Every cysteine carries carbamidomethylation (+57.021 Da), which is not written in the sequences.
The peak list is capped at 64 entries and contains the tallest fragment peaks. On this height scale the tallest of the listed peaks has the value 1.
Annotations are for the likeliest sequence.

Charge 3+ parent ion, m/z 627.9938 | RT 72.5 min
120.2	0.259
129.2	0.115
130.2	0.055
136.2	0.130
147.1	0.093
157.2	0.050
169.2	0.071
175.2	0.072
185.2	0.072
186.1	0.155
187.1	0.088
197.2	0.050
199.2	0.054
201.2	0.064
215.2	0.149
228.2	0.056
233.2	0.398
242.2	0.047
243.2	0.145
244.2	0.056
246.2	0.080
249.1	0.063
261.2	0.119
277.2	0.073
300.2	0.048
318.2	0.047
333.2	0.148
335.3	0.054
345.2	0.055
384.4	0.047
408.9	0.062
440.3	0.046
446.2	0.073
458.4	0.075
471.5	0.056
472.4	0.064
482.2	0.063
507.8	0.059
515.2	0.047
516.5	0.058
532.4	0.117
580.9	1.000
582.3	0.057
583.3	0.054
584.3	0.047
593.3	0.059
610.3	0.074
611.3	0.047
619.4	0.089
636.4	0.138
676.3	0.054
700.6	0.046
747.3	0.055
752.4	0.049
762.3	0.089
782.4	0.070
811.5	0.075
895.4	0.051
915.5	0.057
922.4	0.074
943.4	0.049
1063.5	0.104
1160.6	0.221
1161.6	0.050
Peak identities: 580.9 (y10^2), 233.2 (a2), 120.2 (immonium F), 1160.6 (y10), 243.2 (b2-18), 636.4 (y11-18^2), 136.2 (immonium Y), 261.2 (b2), 532.4 (y9^2), 129.2 (y1-18), 1063.5 (y9), 147.1 (y1), 619.4 (y5), 246.2 (y2), 811.5 (y14^2), 446.2 (b4), 782.4 (y6), 482.2 (y4), 593.3 (b5), 228.2 (y2-18), 345.2 (y3), 1161.6 (y10 isotope), 300.2 (b3-18), 318.2 (b3)
Call: (ac)-AFGQFEPPALYHHVVK 80%
Measured neutral mass: 1880.960 Da

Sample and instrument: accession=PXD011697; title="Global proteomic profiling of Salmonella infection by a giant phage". organism=Salmonella phage SPN3US. Conditions of this sample: material: cells; medium: M9CA medium with glucose. The protease here was trypsin. The instrument in this experiment was Orbitrap Fusion Lumos. The fragment scans are low resolution (about ±0.5 m/z).